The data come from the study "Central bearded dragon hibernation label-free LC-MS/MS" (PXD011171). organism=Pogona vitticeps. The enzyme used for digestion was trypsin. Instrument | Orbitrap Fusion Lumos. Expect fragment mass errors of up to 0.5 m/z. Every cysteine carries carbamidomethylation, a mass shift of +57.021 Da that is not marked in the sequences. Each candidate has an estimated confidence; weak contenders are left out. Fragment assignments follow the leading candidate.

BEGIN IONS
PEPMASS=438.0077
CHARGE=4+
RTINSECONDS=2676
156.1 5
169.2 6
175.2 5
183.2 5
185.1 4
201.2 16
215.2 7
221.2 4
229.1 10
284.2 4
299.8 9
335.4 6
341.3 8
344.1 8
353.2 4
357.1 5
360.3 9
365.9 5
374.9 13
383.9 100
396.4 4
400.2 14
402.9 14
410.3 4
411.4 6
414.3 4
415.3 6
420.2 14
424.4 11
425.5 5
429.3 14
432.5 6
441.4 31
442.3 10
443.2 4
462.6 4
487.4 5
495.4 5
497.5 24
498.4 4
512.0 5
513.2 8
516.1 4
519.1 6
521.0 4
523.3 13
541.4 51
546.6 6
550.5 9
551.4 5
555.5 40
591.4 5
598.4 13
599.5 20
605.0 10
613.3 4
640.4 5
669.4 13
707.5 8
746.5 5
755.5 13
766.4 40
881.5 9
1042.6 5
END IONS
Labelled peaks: 175.2: y1 | 360.3: y3 | 598.4: y5 | 299.8: y5^2 | 669.4: y6 | 335.4: y6^2 | 766.4: y7 | 383.9: y7^2 | 881.5: y8 | 441.4: y8^2 | 555.5: y10^2 | 605.0: y11^2 | 341.3: b3 | 541.4: b5 | 640.4: b6 | 755.5: b7 | 424.4: b4-H2O | 523.3: b5-H2O
Best hit: KLVTVVDLDPATHGKR
Assignment confidence: 0.99
PTMs: none | Formula: C77H133N23O23 | Calculated mass: 1747.9945 Da | Explained intensity: 53% | Bond coverage: 10 of 15 | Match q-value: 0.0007 | Protein: Complement C3 (C3, A0ABM5FQH8) | Neutral mass: 1748.002 Da